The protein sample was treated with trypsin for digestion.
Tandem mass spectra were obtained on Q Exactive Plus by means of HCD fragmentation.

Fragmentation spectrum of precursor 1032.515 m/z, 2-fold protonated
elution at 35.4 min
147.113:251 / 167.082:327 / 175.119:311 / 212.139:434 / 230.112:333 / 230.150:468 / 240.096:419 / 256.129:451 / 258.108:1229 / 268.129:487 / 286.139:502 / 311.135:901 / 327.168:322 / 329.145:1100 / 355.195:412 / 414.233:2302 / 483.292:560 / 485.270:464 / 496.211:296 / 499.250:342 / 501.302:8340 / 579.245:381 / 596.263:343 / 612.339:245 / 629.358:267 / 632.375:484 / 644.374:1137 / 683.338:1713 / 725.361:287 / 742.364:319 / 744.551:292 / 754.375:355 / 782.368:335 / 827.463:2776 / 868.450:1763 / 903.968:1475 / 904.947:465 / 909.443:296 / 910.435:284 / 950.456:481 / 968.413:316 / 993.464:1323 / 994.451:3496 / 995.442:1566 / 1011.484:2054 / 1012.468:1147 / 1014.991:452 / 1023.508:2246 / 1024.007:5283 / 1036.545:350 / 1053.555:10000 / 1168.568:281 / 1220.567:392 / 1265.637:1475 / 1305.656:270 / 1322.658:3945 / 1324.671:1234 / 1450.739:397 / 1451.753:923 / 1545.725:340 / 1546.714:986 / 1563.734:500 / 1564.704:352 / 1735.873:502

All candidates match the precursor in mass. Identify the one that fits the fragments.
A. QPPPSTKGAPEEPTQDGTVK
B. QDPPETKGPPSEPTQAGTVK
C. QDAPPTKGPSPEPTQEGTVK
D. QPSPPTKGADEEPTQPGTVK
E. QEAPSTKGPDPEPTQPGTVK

Option E.

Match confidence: 99%
Peak labels: 1053.555 -> y10, 501.302 -> y5, 1024.007 -> precursor-NH3++, 1322.658 -> y13, 994.451 -> b10-NH3, 827.463 -> y8, 414.233 -> int PSTK, 1023.508 -> precursor-H2O++, 1011.484 -> b10, 868.450 -> y17++, 903.968 -> y18++, 1265.637 -> y12, 993.464 -> b10-H2O, 258.108 -> b2, 329.145 -> b3, 1546.714 -> b15-NH3, 311.135 -> b3-H2O, 483.292 -> y5-H2O, 286.139 -> int PST, 1735.873 -> y17, 1563.734 -> b15, 268.129 -> int PST-H2O, 950.456 -> b19-H2O++, 230.150 -> int TK, 256.129 -> int APS, 212.139 -> int TK-H2O, 240.096 -> b2-H2O, 355.195 -> int PGTV, 1450.739 -> y14, 1220.567 -> b12-NH3, 1036.545 -> y10-NH3, 596.263 -> b6-H2O, 1545.725 -> b15-H2O, 782.368 -> b15++, 230.112 -> a2, 327.168 -> int PTQ, 742.364 -> b7, 496.211 -> b5-NH3, 1168.568 -> y11, 1305.656 -> y13-NH3, 629.358 -> y6, 147.113 -> y1, 612.339 -> y6-NH3